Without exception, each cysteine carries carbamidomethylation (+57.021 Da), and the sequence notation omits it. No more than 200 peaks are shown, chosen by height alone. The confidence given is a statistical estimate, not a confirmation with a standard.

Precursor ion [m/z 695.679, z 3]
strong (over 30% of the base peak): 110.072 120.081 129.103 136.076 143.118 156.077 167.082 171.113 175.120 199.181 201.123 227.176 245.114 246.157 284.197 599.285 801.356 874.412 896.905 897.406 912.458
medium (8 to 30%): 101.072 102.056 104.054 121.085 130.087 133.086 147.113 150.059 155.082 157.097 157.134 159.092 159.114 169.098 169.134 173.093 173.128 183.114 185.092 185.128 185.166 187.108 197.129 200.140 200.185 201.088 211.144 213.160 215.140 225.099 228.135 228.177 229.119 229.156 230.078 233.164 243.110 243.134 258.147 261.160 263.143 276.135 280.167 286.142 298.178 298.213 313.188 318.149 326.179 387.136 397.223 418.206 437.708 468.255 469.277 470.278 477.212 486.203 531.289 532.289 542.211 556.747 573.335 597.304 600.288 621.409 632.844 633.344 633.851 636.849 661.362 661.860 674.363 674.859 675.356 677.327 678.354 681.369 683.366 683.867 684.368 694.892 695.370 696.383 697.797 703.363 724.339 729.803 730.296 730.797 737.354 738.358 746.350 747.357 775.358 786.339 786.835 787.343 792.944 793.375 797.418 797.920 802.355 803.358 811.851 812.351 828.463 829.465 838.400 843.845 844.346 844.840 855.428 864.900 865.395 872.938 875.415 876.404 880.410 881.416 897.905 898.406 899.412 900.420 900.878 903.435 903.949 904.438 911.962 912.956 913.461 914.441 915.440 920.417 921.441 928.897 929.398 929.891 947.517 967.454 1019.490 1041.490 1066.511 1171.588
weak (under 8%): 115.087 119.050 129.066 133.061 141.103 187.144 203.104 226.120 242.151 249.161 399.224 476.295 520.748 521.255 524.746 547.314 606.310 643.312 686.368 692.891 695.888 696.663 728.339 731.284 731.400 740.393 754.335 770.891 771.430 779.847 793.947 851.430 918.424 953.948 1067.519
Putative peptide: GILGYTEDAVVSSDFIGDAR
Est. probability: 0.99
Modified residues: none
Chemical formula: C91H141N23O33
Explained intensity: 17%
Bond coverage: 11 of 19
Protein match: Glyceraldehyde-3-phosphate dehydrogenase (Mp_6g02290, A0AAF6BMP3)
Taxon: Marchantia polymorpha
Order not shown by the fragments: G1-I2, G4-V10, G17-D18
Identified fragments: 102.056 imm E, 120.081 imm F, 121.085 imm F isotope, 136.076 imm Y, 143.118 a2, 171.113 b2, 175.120 y1, 246.157 y2, 284.197 b3, 286.142 internal DAV, 418.206 y4, 531.289 y5, 532.289 y5 isotope, 678.354 y6, 793.375 y7, 880.410 y8, 881.416 y8 isotope, 967.454 y9, 1066.511 y10, 1067.519 y10 isotope

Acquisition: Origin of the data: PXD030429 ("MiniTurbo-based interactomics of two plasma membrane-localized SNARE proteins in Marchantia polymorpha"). Source organism: Marchantia polymorpha. Protease: trypsin. The spectra come from Q Exactive, and fragmentation was by HCD.